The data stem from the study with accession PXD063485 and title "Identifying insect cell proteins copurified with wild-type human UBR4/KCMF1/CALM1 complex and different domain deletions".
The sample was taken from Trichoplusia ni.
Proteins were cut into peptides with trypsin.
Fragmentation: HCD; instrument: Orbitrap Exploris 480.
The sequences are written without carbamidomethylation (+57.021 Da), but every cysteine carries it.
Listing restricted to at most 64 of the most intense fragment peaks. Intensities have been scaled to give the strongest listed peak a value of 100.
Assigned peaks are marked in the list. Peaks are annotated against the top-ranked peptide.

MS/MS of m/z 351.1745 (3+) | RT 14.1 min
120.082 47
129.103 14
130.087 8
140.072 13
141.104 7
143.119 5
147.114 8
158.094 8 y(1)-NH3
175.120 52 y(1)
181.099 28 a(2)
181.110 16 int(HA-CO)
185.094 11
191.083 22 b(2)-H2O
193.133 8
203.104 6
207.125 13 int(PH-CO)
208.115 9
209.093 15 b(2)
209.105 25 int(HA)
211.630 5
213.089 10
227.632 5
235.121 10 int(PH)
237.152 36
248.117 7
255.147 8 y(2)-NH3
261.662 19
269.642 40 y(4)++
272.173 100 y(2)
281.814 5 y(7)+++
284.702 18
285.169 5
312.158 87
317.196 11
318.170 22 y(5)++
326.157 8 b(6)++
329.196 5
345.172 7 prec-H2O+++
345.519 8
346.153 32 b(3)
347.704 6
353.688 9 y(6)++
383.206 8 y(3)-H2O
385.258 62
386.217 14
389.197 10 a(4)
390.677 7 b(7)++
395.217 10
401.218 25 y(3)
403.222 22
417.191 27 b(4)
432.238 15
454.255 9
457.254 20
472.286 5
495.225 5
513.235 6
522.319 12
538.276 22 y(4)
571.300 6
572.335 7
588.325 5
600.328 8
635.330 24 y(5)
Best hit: [-18.0106]-EPHAPHEPR
P(correct): 0.70
Other contenders: something unlisted (0.30)
Precursor neutral mass: 1050.502 Da